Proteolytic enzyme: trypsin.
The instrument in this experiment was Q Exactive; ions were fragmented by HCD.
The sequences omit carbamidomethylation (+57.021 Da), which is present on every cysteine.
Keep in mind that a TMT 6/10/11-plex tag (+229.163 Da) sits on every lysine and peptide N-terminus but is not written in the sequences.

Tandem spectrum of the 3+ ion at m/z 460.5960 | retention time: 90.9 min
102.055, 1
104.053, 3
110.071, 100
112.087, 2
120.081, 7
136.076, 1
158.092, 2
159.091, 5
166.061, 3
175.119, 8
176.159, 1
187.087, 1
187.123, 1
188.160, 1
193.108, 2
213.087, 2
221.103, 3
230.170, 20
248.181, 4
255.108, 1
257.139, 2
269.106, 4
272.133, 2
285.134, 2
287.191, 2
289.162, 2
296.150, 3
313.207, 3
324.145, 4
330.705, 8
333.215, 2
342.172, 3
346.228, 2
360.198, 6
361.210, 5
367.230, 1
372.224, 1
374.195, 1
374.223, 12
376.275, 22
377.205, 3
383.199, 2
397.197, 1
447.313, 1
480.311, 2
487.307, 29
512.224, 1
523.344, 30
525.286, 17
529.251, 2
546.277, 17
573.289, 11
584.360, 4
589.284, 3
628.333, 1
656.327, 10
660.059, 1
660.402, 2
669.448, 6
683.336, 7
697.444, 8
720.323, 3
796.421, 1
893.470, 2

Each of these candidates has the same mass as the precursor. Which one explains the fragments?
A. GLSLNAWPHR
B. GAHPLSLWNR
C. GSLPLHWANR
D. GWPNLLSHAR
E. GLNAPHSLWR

Answer C: GSLPLHWANR.

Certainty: 99%
Matched peaks:
immonium H 110.071
b3 487.307
tag ion 230.170
y4 546.277
b2 374.223
y1 175.119
b5 697.444
y5 683.336
a5 669.448
y3 360.198
immonium W 159.091
b4 584.360
int HW 324.145
y5^2+ 342.172
int HW-CO 296.150
a2 346.228
y2-NH3 272.133
immonium R-NH3 112.087
y1-NH3 158.092
y4-NH3 529.251
b1 287.191
y7 893.470
y2 289.162
y6 796.421